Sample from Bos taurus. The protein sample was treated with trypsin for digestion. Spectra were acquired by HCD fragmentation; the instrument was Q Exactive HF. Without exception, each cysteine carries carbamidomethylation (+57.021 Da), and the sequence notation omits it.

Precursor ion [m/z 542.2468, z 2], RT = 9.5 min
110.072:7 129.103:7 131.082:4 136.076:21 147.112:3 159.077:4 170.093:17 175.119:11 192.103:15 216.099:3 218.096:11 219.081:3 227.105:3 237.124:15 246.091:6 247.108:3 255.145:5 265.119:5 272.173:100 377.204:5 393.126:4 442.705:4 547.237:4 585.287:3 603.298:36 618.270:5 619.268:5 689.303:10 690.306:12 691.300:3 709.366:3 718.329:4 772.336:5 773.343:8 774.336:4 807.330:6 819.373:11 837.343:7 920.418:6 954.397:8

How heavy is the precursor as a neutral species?
1082.479 Da, found by subtracting 1.00728 from the m/z and multiplying the difference by 2.

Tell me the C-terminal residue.
Lysine, K.

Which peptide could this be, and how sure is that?
YTTDPETEK
Estimated probability: 99%

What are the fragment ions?
147.112 → y1
377.204 → y3
603.298 → y5
718.329 → y6
819.373 → y7
920.418 → y8
265.119 → b2
129.103 → y1-H2O
585.287 → y5-H2O
247.108 → b2-H2O
237.124 → a2
136.076 → Imm-Y

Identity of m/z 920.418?
m/z 920.418 corresponds to y8, i.e. the last 8 residues (TTDPETEK), charge 1+.

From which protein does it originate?
Periplakin (PPL, F1N2K8), residues 1350 to 1358.

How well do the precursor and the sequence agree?
The expected m/z is 542.2457, making the error +2.1 ppm.

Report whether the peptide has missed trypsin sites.
The peptide contains none.